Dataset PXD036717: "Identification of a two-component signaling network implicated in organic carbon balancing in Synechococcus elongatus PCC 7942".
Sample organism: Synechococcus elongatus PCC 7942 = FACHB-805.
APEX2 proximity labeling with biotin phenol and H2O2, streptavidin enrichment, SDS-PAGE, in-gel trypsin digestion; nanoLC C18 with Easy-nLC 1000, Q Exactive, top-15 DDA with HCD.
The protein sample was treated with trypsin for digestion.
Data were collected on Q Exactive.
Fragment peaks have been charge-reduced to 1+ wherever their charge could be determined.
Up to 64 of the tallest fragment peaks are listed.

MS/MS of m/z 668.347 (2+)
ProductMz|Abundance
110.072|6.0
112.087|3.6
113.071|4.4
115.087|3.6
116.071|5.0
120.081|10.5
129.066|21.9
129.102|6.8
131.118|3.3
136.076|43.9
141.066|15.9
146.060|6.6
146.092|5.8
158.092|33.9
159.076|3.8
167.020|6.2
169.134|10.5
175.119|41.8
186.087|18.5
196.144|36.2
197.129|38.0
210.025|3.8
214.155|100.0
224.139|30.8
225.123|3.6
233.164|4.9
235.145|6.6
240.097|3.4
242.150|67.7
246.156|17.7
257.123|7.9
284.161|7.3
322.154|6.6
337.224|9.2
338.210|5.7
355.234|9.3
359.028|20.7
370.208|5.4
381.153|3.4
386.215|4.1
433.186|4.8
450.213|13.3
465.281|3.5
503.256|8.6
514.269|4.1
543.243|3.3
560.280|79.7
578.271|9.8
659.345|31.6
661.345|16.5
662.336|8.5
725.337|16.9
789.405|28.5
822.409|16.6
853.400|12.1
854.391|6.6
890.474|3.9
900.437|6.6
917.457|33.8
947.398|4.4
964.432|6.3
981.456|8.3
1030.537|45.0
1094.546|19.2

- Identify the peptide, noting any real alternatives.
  {"QIIQQFQQM(ox)R": "99%"}

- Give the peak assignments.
  a2: 214.16
b2: 242.15
y8-CH4SO: 1030.54
y1: 175.12
y1-NH3: 158.09
y7-CH4SO: 917.46
precursor-H2O²⁺: 659.35
b2-H2O: 224.14
y8: 1094.55
y5: 725.34
y5-CH4SO: 661.35
y3: 450.21
y6: 853.40
Imm-F: 120.08
y4: 578.27
b3: 355.23
b3-H2O: 337.22
y7: 981.46
int. QQ: 257.12
y2: 322.15
y7-NH3: 964.43
b3-NH3: 338.21
int. IQQ: 370.21
y3-NH3: 433.19
y4-CH4SO: 514.27
y3-CH4SO: 386.22
b2-NH3: 225.12
Imm-R-NH3: 112.09
b4-H2O: 465.28

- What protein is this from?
  Signal recognition particle protein (ffh, Q55311), residues 415 to 424 (not unique: other genes encoding it, 1).